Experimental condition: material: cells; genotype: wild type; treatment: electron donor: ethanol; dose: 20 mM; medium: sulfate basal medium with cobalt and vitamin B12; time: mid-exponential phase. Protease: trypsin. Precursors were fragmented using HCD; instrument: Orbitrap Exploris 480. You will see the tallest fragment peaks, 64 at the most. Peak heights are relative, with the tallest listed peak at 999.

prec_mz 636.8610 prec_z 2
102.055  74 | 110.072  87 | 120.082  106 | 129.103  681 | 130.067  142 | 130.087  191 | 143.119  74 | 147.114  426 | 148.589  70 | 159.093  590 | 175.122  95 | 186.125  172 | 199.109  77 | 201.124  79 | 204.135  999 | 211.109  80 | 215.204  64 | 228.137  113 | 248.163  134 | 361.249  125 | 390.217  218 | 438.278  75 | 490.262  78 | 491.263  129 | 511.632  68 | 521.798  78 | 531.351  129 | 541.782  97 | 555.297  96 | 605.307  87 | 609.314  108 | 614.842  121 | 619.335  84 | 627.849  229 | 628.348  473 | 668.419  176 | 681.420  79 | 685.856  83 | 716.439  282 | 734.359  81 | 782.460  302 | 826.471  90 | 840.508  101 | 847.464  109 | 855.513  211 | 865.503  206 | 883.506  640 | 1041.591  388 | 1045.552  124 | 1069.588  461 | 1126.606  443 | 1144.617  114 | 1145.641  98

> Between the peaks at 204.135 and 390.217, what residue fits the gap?
For a gap of 186.082, the match is tryptophan (W), with residue mass 186.079.

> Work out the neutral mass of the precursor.
Taking the proton mass 1.00728 off the m/z and then multiplying by 2 gives 1271.707 Da.

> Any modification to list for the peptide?
No, nothing to report.

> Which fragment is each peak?
y1 (147.114) | y2 (204.135) | y3 (390.217) | y4 (491.263) | y5 (605.307) | y6 (734.359) | b6 (668.419) | b7 (782.460) | b8 (883.506) | b9 (1069.588) | b10 (1126.606) | y1-H2O (129.103) | y1-NH3 (130.087) | y2-H2O (186.125) | b8-H2O (865.503) | b10-NH3++ (555.297) | a2 (143.119) | a8 (855.513) | a9 (1041.591) | prec-H2O++ (627.849) | prec-NH3++ (628.348) | imm(E) (102.055) | imm(W) (159.093)

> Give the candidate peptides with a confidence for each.
- LGIRVENTWGK (confidence 0.99)

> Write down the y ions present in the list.
y1, y2, y3, y4, y5 and y6.